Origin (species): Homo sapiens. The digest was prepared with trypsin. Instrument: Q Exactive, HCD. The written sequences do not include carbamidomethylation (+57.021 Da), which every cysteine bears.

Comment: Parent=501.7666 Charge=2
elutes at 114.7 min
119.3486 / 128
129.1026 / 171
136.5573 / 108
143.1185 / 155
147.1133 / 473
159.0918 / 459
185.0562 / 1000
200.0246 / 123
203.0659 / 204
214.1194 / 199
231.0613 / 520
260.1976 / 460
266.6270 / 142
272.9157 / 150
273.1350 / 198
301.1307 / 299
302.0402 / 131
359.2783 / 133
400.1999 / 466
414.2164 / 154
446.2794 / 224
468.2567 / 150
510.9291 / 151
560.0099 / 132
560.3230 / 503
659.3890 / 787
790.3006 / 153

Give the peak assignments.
{"y1": 147.1133, "y2": 260.1976, "y3": 446.2794, "y4": 560.3230, "y5": 659.3890, "b2": 231.0613, "y1-18": 129.1026, "a2": 203.0659, "VN internal": 214.1194, "NW-28 internal": 273.1350, "NW internal": 301.1307, "VNW internal": 400.1999, "NWL internal": 414.2164, "Imm-W": 159.0918}

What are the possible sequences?
DDIVNWLK (near certain, 99%)

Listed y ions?
y1, y2, y3, y4 and y5.

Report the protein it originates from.
Protein disulfide-isomerase (P4HB, P07237), residues 123 to 130.

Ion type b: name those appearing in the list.
b2.